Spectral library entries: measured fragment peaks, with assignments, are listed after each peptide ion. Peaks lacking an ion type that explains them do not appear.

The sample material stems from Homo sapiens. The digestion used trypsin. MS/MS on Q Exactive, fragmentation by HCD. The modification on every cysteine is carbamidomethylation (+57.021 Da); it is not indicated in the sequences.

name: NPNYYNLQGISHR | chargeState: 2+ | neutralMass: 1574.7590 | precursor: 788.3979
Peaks
110.073:23 <imm(H)>;136.077:31 <imm(Y)>;175.121:59 <y1+>;184.110:19 <a2+>;195.080:26 <b2-NH3+>
212.105:78 <b2+>;250.121:15 <int(NY-CO)>;278.118:13 <int(NY)>;309.122:31 <b3-NH3+>;326.147:21 <b3+>
375.169:15 <int(PNY)>;399.215:47 <y3+>;489.217:17 <b4+>;569.322:45 <y5+>;697.381:48 <y6+>
731.374:24 <y12++>;779.390:22 <parent-H2O++>;779.893:37 <parent-NH3++>;810.462:30 <y7+>;924.508:66 <y8+>
1087.580:100 <y9+>;1250.646:76 <y10+>;1364.698:25 <y11+>
$$$$
Confidence in the match: very strong, 99%

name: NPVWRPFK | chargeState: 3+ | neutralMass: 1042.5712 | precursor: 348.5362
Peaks
84.082:80 <imm(K-NH3)>;87.056:100 <a1+>;120.082:45 <imm(F)>;129.104:66 <y1-H2O+>;130.088:35 <y1-NH3+>
147.115:47 <y1+>;159.095:10 <imm(W)>;184.111:11 <a2+>;195.078:9 <b2-NH3+>;274.177:23 <y4++>
294.188:12 <y2+>;310.521:36 <y7+++>;358.697:15 <y5-NH3++>;367.215:38 <y5++>;391.239:34 <y3+>
416.749:22 <y6++>;465.277:20 <y7++>;547.340:12 <y4+>;587.312:9 <int(WRPF)>;733.424:53 <y5+>
832.502:22 <y6+>
$$$$
Confidence in the match: very strong, 99%

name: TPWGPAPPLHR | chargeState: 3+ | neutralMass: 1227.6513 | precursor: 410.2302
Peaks
86.097:100 <imm(L/I)>;110.073:10 <imm(H)>;155.084:3 <int(GP)>;171.115:5 <a2+>;175.121:13 <y1+>
261.665:4 <y4++>;310.191:14 <y5++>;312.183:10 <y2+>;341.163:3 <int(PWG)>;425.264:4 <y3+>
442.215:6 <b4+>;522.321:28 <y4+>;592.295:6 <b6-H2O+>;610.306:10 <b6+>;619.381:8 <y5+>
$$$$
Confidence in the match: very strong, 99%

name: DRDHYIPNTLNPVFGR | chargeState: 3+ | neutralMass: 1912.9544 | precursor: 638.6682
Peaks
136.077:55 <imm(Y)>;175.121:18 <y1+>;295.144:16 <int(PNT-H2O)>;313.155:20 <int(PNT)>;344.147:33 <b5++>
524.230:36 <b4+>;575.339:67 <y5+>;687.295:36 <b5+>;689.380:54 <y6+>;772.384:40 <a6+>
800.380:100 <b6+>;802.450:22 <y7+>;903.507:18 <y8+>;1017.560:15 <y9+>;1114.606:40 <y10+>
$$$$
Confidence in the match: very strong, 99%

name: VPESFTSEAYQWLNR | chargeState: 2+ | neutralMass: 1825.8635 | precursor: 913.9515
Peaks
136.077:20 <imm(Y)>;159.093:21 <imm(W)>;169.135:30 <a2+>;175.121:30 <y1+>;197.131:36 <b2+>
199.112:17 <int(PE-CO)>;227.105:61 <int(PE)>;289.164:20 <y2+>;326.175:26 <b3+>;402.253:22 <y3+>
413.207:14 <b4+>;588.328:34 <y4+>;716.381:33 <y5+>;855.409:30 <y14-H2O++>;855.900:23 <y14-NH3++>
864.425:62 <y14++>;879.444:42 <y6+>;904.953:19 <parent-H2O++>;905.440:27 <parent-NH3++>;950.498:58 <y7+>
1079.541:54 <y8+>;1166.577:78 <y9+>;1267.627:100 <y10+>;1501.704:66 <y12+>;1630.726:37 <y13+>
$$$$
Confidence in the match: very strong, 99%